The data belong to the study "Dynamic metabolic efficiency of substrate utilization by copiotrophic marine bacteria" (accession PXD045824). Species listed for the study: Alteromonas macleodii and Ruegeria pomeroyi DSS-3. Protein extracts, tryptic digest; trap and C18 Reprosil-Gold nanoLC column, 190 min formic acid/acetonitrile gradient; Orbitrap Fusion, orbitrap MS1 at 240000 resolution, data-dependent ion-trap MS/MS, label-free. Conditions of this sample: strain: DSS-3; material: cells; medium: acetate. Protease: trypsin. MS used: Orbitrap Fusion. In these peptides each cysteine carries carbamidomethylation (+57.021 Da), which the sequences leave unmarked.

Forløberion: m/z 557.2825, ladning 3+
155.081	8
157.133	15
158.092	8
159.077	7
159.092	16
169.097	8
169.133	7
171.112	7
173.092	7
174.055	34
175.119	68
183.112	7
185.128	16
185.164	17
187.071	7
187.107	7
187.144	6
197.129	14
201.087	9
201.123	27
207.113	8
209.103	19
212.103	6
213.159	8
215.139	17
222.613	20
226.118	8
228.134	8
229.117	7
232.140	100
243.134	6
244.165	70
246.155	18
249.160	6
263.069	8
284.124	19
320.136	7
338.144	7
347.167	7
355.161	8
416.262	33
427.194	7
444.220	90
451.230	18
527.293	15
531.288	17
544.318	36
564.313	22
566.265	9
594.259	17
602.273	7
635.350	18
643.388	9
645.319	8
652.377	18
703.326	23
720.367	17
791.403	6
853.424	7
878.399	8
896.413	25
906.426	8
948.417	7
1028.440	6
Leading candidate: DITHGDLSGMVQGLAR
Assignment confidence: 0.99
Precursor error: +0.2 ppm
Explained intensity: 26%
Bonds covered: 8 of 15
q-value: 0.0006
Species: Ruegeria pomeroyi
Annotation: 175.12 -> y1 | 246.16 -> y2 | 416.26 -> y4 | 544.32 -> y5 | 643.39 -> y6 | 229.12 -> b2 | 320.14 -> b6++ | 896.41 -> b9 | 158.09 -> y1-NH3 | 527.29 -> y5-NH3 | 451.23 -> y9-NH3++ | 878.40 -> b9-H2O | 201.12 -> a2